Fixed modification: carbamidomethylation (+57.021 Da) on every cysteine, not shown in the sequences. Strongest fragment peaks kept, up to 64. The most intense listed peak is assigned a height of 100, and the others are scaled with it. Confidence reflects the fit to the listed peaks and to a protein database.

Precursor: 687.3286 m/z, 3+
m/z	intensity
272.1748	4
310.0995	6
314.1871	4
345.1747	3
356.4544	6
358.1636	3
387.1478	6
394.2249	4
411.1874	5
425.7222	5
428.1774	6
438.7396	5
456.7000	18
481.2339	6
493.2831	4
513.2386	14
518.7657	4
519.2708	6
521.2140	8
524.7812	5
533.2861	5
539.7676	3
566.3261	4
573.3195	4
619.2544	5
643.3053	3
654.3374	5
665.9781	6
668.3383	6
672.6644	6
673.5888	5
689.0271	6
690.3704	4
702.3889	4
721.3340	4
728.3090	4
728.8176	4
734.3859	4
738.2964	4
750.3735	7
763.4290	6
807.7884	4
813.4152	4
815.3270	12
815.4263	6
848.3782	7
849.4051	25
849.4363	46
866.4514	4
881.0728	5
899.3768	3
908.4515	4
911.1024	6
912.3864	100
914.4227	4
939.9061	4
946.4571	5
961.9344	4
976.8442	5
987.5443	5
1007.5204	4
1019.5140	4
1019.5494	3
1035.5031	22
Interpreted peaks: 728.3090 (y5); 815.3270 (y6 +S); 912.3864 (y7 +P); 456.7000 (y7(2+)); 513.2386 (y8(2+) +L); 750.3735 (b6); 849.4363 (b7 +V); 1035.5031 (b8 +W); 1007.5204 (a8); 358.1636 (internal DLE); 428.1774 (internal PSQD)
ID: KTYDLEVWLPSQDM(+15.99)YR
Chance of being right: 90%
Error: -3.9 ppm
Cleavages seen: 6 of 15
Neutral mass: 2058.964 Da

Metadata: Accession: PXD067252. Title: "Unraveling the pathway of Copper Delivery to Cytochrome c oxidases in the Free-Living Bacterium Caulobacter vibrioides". The sample derives from Caulobacter vibrioides NA1000. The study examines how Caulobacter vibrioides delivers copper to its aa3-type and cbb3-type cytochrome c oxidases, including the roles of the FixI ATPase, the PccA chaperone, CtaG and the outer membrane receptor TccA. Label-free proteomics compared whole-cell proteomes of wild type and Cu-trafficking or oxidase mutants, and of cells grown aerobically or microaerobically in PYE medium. The sample: strain: NA1000; material: whole cells. The digesting enzyme was trypsin. Instrument of acquisition: timsTOF Pro.